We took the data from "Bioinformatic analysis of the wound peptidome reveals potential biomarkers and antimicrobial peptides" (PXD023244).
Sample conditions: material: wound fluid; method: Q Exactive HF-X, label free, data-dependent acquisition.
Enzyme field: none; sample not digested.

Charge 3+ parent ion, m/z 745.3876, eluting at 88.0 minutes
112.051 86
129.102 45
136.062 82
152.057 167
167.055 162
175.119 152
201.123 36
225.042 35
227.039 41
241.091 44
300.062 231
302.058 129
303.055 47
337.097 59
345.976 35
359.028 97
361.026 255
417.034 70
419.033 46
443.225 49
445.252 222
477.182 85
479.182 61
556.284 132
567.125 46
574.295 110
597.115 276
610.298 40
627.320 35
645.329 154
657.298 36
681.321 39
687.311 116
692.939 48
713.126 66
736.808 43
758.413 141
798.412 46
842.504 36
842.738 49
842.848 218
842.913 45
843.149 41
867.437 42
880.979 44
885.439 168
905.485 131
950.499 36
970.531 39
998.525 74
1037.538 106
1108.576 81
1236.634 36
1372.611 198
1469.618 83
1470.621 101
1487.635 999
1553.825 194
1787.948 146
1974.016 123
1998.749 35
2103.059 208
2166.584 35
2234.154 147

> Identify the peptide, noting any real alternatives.
VLRENADSLQASLRPHADEL - 0.99

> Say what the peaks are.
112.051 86 unassigned
129.102 45 unassigned
136.062 82 unassigned
152.057 167 unassigned
167.055 162 unassigned
175.119 152 unassigned
201.123 36 unassigned
225.042 35 unassigned
227.039 41 unassigned
241.091 44 unassigned
300.062 231 unassigned
302.058 129 unassigned
303.055 47 unassigned
337.097 59 unassigned
345.976 35 unassigned
359.028 97 unassigned
361.026 255 unassigned
417.034 70 unassigned
419.033 46 unassigned
443.225 49 b8^2+
445.252 222 unassigned
477.182 85 unassigned
479.182 61 unassigned
556.284 132 unassigned
567.125 46 unassigned
574.295 110 unassigned
597.115 276 unassigned
610.298 40 unassigned
627.320 35 unassigned
645.329 154 unassigned
657.298 36 unassigned
681.321 39 y6
687.311 116 unassigned
692.939 48 unassigned
713.126 66 unassigned
736.808 43 unassigned
758.413 141 unassigned
798.412 46 b7
842.504 36 unassigned
842.738 49 unassigned
842.848 218 unassigned
842.913 45 unassigned
843.149 41 unassigned
867.437 42 b8-H2O
880.979 44 unassigned
885.439 168 b8
905.485 131 unassigned
950.499 36 y8
970.531 39 a9
998.525 74 b9
1037.538 106 y9
1108.576 81 y10
1236.634 36 y11
1372.611 198 unassigned
1469.618 83 unassigned
1470.621 101 unassigned
1487.635 999 unassigned
1553.825 194 unassigned
1787.948 146 b16
1974.016 123 b18
1998.749 35 unassigned
2103.059 208 b19
2166.584 35 unassigned
2234.154 147 prec

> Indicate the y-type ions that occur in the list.
y6, y8, y9, y10 and y11.

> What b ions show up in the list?
b7, b8, b9, b16, b18 and b19.

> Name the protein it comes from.
Apolipoprotein A-IV (APOA4, P06727), residues 167 to 186.